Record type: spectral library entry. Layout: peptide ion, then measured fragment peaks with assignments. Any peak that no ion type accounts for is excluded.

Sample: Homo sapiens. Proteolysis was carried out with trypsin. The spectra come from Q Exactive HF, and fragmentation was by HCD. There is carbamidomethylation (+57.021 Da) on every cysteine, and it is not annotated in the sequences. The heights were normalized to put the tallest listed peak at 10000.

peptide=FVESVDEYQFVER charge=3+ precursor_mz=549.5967
120.081;7633 "imm F"|136.076;10000 "imm Y"|175.119;3664 "y1"|199.071;840 "internal-ES-H2O"|
217.081;592 "internal-ES"|219.149;4946 "a2"|229.119;635 "internal-VE"|245.076;1677 "internal-DE"|
247.144;2441 "b2"|287.135;890 "y2-NH3"|292.130;571 "internal-YQ"|304.161;2054 "y2"|
330.677;1122 "y5-H2O 2+"|403.230;3654 "y3"|431.178;836 "internal-ESVD"|445.207;1682 "b4-H2O"|
463.221;605 "b4"|544.277;598 "b5-H2O"|660.347;829 "y5-H2O"|661.330;3091 "y5-NH3"|
678.360;4640 "y5"|841.418;1624 "y6"|1085.486;1065 "y8"
Match probability: 99%

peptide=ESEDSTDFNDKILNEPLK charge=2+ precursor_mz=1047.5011
147.113;2630 "y1"|183.149;1780 "internal-PL-CO"|199.071;1792 "b2-H2O"|211.144;761 "internal-PL"|
217.082;1366 "b2"|260.197;1282 "y2"|328.114;1835 "b3-H2O"|357.250;10000 "y3"|
443.142;2779 "b4-H2O"|468.282;1712 "y4-H2O"|530.174;2016 "b5-H2O"|600.338;3729 "y5"|
713.421;4019 "y6"|817.422;3060 "y14 2+"|817.926;3615 "y14 2+ iso1"|826.500;3054 "y7"|
939.458;755 "y16 2+"|954.601;2010 "y8"|1038.500;3328 "precursor-H2O 2+"|1038.991;6521 "precursor-NH3 2+"|
1069.620;2130 "y9"|1183.664;3803 "y10"|1330.729;2989 "y11"|1381.577;1622 "b12"|
1445.745;2977 "y12"|1633.841;677 "y14"
Match probability: 99%